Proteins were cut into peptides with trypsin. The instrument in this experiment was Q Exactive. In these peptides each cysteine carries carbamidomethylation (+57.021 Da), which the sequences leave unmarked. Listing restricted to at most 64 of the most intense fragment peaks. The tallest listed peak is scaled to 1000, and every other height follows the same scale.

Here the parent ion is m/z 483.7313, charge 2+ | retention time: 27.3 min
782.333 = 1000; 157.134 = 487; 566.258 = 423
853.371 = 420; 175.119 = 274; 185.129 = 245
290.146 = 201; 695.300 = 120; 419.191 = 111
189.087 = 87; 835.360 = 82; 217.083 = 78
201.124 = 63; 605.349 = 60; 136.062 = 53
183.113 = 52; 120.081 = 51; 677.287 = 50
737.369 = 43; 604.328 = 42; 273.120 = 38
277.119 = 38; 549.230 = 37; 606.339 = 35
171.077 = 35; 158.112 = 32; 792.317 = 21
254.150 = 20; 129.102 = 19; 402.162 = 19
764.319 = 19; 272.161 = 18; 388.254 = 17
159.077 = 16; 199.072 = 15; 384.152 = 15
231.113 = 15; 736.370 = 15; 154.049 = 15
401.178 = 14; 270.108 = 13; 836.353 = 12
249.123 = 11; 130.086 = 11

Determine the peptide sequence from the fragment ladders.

The neutral mass calculated from the precursor m/z 483.7313 and charge 2+ is 965.448 Da.

y ladder as read from the C-terminus, with water plus a proton (19.018) as the base:
y1 175.119: +156.101 = R
y2 290.146: +115.027 = D
y3 419.191: +129.045 = E
y4 566.258: +147.067 = F
y5 695.300: +129.042 = E
y6 782.333: +87.033 = S
y7 853.371: +71.038 = A
MH+ minus the last y ion: 113.08 = L/I

b ladder, starting at 1.007 for a proton, read from the N-terminus:
b2 185.129: +184.122 = maybe A + L/I; order not shown
b3 272.161: +87.032 = S

Result: LASEFEDR, 965.445 Da (calculated). The ladders do not distinguish L from I.

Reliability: near certain
Peak annotations:
ion	m/z
y1	175.119
y2	290.146
y3	419.191
y4	566.258
y5	695.300
y6	782.333
y7	853.371
b2	185.129
b3	272.161
y2-NH3	273.120
y3-H2O	401.178
y3-NH3	402.162
y4-NH3	549.230
y5-H2O	677.287
y6-H2O	764.319
y7-H2O	835.360
b3-H2O	254.150
a2	157.134
internal-AS	159.077
internal-SE-CO	189.087
internal-SE-H2O	199.072
internal-SE	217.083
internal-EF-CO	249.123
internal-EF	277.119
Imm-F	120.081